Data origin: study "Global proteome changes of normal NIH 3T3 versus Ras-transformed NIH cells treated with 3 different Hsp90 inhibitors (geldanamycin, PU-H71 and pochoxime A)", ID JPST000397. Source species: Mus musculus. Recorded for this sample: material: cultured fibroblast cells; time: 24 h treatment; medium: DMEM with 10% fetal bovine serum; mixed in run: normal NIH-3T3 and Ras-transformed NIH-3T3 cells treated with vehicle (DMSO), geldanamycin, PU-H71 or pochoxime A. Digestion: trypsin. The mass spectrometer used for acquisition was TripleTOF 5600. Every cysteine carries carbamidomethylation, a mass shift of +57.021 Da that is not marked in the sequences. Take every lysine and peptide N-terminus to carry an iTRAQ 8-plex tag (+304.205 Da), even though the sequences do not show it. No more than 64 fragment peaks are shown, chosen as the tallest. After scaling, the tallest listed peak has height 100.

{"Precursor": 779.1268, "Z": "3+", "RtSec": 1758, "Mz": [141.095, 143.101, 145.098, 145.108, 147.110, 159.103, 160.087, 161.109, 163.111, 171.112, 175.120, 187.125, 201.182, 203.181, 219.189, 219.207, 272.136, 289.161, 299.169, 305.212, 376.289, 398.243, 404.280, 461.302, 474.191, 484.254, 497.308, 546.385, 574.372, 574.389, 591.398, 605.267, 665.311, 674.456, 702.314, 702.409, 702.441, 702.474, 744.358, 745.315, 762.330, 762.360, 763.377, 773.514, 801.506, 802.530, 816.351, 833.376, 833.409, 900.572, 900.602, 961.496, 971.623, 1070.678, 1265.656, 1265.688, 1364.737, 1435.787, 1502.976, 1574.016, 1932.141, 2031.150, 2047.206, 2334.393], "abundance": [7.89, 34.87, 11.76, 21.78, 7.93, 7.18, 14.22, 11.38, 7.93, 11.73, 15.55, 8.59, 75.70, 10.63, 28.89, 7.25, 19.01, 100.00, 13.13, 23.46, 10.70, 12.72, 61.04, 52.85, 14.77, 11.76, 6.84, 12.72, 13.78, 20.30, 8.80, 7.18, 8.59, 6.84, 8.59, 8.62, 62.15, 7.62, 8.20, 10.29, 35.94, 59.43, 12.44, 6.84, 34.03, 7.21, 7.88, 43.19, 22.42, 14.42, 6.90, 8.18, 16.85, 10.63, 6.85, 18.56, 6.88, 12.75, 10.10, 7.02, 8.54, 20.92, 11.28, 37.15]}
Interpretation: VGLQVVAVKAPGFGDNR
ID confidence: 0.99
PTMs: only the fixed ones; Formula: C91[13C]14H175N29[15N]2O28; Mass error: -2.0 ppm; From protein: 60 kDa heat shock protein, mitochondrial (Hspd1, P63038); Protein positions: 293-309; Taxon: Mus musculus
Peaks accounted for: 175.120 y1 | 289.161 y2 | 665.311 y6 | 762.360 y7 | 833.376 y8 | 1265.688 y9 | 1364.737 y10 | 1435.787 y11 | 404.280 b1 | 461.302 b2 | 574.389 b3 | 702.441 b4 | 801.506 b5 | 900.572 b6 | 971.623 b7 | 1070.678 b8 | 1502.976 b9 | 1574.016 b10 | 2047.206 b15 | 272.136 y2-NH3 | 745.315 y7-NH3 | 816.351 y8-NH3 | 376.289 a1 | 546.385 a3 | 773.514 a5 | 171.112 GL internal | 299.169 GLQ internal | 702.474 VAVK internal | 305.212 whole tag